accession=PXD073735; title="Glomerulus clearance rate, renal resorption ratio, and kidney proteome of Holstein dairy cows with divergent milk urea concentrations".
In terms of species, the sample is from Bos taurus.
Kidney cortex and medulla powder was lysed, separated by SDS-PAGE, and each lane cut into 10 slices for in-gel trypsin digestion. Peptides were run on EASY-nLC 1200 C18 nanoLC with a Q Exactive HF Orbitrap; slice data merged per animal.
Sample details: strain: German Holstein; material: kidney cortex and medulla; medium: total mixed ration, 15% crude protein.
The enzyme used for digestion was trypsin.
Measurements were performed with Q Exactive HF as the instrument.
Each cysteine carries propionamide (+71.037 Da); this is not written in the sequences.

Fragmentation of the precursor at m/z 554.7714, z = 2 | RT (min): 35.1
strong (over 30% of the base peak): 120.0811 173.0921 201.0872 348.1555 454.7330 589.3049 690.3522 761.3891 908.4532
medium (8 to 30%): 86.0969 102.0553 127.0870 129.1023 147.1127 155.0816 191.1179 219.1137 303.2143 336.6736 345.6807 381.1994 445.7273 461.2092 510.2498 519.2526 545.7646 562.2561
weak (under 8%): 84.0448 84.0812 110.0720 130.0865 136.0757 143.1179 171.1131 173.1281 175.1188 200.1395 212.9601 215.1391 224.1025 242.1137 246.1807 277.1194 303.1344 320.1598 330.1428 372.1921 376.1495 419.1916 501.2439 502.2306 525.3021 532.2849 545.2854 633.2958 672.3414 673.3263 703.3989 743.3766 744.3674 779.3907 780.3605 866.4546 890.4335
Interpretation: AEFATGNDRK
P(correct): 0.99
PTMs: none | Theoretical neutral mass: 1107.5309 Da | Intensity explained: 81% | Source protein: 14-3-3 protein epsilon (YWHAE, P62261) | Location: 133-142 | Species: Bos taurus | Neutral mass: 1107.528 Da | Specificity: one end was not made by the enzyme
Peak assignments: 147.1127 (y1), 303.2143 (y2), 532.2849 (y4), 589.3049 (y5), 690.3522 (y6), 345.6807 (y6++), 761.3891 (y7), 381.1994 (y7++), 908.4532 (y8), 454.7330 (y8++), 519.2526 (y9++), 201.0872 (b2), 348.1555 (b3), 419.1916 (b4), 129.1023 (y1-H2O), 130.0865 (y1-NH3), 672.3414 (y6-H2O), 673.3263 (y6-NH3), 336.6736 (y6-H2O++), 743.3766 (y7-H2O), 744.3674 (y7-NH3), 372.1921 (y7-H2O++), 445.7273 (y8-H2O++), 510.2498 (y9-H2O++), 330.1428 (b3-H2O), 502.2306 (b5-H2O), 173.0921 (a2), 320.1598 (a3), 545.7646 (precursor-H2O++), 191.1179 (internal-FA-CO), 219.1137 (internal-FA), 277.1194 (internal-EF), 84.0448 (E-H2O immonium), 84.0812 (K-NH3 immonium), 102.0553 (E immonium), 120.0811 (F immonium)